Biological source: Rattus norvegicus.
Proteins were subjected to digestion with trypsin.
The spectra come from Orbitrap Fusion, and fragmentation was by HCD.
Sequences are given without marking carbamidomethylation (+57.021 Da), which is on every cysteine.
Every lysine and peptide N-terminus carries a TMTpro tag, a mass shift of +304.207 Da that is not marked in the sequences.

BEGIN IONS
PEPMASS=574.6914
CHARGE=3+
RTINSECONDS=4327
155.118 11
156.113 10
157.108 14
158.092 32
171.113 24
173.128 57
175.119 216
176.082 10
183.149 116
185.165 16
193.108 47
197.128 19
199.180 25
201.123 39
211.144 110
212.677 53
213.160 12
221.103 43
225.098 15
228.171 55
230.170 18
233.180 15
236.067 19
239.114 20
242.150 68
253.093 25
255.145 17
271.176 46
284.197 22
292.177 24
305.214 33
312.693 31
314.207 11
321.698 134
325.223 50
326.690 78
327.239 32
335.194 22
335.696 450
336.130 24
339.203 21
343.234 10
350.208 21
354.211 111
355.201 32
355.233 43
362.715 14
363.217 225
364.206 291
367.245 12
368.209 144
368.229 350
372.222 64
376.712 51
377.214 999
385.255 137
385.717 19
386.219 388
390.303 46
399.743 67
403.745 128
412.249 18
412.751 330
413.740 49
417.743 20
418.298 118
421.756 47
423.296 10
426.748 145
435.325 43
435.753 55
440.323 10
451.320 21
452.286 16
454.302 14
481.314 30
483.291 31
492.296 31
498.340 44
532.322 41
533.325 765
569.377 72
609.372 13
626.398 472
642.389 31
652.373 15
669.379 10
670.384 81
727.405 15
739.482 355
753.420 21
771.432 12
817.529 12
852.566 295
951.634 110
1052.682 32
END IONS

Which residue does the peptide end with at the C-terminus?
Arginine, written R.

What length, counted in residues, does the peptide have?
Residue count: 13.

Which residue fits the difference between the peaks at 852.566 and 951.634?
The residue matching the gap of 99.068 is valine (V), residue mass 99.068.

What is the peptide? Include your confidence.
{"IDHTVLLGALPLR": "confident, 99%"}

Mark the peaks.
* 175.119 = y1
* 385.255 = y3
* 498.340 = y4
* 569.377 = y5
* 626.398 = y6
* 739.482 = y7
* 852.566 = y8
* 951.634 = y9
* 1052.682 = y10
* 418.298 = b1
* 533.325 = b2
* 670.384 = b3
* 335.696 = b3^2+
* 771.432 = b4
* 386.219 = b4^2+
* 435.753 = b5^2+
* 492.296 = b6^2+
* 157.108 = y1-H2O
* 158.092 = y1-NH3
* 271.176 = y2-NH3
* 367.245 = y3-H2O
* 368.229 = y3-NH3
* 481.314 = y4-NH3
* 609.372 = y6-NH3
* 652.373 = b3-H2O
* 326.690 = b3-H2O^2+
* 753.420 = b4-H2O
* 377.214 = b4-H2O^2+
* 426.748 = b5-H2O^2+
* 483.291 = b6-H2O^2+
* 390.303 = a1
* 642.389 = a3
* 171.113 = internal LG
* 173.128 = internal TV-CO
* 183.149 = internal LP-CO
* 185.165 = internal VL-CO
* 201.123 = internal TV
* 211.144 = internal LP
* 213.160 = internal VL
* 221.103 = internal HT-H2O
* 225.098 = internal DH-CO
* 239.114 = internal HT
* 242.150 = internal LGA
* 253.093 = internal DH
* 284.197 = internal LLG
* 314.207 = internal TVL
* 339.203 = internal GALP
* 355.233 = internal LLGA
* 305.214 = cleaved tag

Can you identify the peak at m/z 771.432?
m/z 771.432 is labelled b4, which refers to the first 4 residues (IDHT), charge 1+.

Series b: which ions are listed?
b1, b2, b3, b4, b5 and b6.

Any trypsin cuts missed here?
No site was missed.

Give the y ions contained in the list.
y1, y3, y4, y5, y6, y7, y8, y9 and y10.